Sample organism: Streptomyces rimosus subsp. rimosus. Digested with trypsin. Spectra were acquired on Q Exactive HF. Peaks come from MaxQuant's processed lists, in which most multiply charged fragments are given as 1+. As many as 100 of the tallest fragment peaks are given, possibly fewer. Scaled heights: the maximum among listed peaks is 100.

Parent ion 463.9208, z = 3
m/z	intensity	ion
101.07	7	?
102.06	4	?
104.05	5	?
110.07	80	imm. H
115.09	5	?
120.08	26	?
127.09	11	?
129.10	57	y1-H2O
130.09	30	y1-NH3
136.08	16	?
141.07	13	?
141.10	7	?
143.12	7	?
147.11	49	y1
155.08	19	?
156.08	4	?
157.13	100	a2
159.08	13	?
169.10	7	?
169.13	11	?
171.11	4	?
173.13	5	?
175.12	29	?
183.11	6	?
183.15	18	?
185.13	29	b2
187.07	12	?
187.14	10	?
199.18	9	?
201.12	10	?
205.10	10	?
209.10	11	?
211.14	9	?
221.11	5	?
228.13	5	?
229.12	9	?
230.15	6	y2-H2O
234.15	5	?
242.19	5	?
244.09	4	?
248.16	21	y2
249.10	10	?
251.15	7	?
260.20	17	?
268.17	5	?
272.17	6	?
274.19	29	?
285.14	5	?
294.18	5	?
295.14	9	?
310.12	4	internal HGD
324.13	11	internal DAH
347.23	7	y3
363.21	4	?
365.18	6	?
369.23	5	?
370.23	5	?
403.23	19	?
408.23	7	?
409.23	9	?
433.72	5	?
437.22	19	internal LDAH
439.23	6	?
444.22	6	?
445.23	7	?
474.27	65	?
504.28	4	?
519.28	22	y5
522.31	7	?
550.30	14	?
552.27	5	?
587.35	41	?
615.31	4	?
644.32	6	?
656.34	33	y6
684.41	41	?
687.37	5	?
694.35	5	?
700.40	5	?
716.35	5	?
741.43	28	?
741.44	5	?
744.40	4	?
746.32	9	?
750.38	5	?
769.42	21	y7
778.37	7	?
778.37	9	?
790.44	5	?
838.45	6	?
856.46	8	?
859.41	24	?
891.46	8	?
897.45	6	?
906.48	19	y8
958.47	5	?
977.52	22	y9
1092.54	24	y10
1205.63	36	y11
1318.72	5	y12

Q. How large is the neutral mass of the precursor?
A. M = (m/z − 1.00728) × 3 = 1388.741 Da.

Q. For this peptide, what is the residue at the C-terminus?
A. Lysine, written K.

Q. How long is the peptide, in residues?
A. 13 residues in total.

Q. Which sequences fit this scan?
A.
#1 ALLDAHLHGDVTK: 99%

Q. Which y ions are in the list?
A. y1, y2, y3, y5, y6, y7, y8, y9, y10, y11 and y12.